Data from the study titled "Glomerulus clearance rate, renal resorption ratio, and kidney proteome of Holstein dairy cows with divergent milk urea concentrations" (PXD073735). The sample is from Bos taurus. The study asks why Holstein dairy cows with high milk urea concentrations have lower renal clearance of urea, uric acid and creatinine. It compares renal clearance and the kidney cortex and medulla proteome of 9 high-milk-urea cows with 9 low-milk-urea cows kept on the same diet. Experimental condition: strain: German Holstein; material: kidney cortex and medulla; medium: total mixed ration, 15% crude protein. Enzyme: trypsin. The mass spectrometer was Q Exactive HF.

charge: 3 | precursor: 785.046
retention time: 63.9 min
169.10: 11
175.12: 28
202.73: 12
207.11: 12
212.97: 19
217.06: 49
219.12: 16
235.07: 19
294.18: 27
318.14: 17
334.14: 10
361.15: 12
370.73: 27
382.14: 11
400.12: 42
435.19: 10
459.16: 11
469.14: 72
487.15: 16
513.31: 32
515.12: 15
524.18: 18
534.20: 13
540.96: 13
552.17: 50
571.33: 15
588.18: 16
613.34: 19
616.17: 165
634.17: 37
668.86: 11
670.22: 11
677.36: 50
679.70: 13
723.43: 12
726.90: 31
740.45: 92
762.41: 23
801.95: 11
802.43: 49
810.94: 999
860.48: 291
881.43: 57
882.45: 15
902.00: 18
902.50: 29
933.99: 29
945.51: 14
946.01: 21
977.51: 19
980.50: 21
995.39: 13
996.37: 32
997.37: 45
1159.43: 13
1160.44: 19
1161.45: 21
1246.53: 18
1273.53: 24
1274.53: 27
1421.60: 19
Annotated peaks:
175.12 y1
513.31 y4
740.45 y6
370.73 y6++
613.34 y10++
677.36 y11++
726.90 y12++
762.41 y13++
810.94 y14++
860.48 y15++
933.99 y16++
977.51 y17++
400.12 b3
487.15 b4
723.43 y6-NH3
801.95 y14-H2O++
802.43 y14-NH3++
902.00 y16-CH4SO++
945.51 y17-CH4SO++
469.14 b4-H2O
616.17 b5-H2O
459.16 a4
169.10 int. PA
217.06 int. SM[Oxidation]-H2O
235.07 int. SM[Oxidation]
334.14 int. SM[Oxidation]V
382.14 int. FSM[Oxidation]
902.50 y16-CH4SO++ iso1
946.01 y17-CH4SO++ iso1
Best hit: TC[Trioxidation]FSM[Oxidation]VPAVQQELDARPQLR (confidence 85%); anything else (confidence 15%)
Molecular formula: C98H161N29O34S2; Taxon: Bos taurus; Neutral mass: 2352.116 Da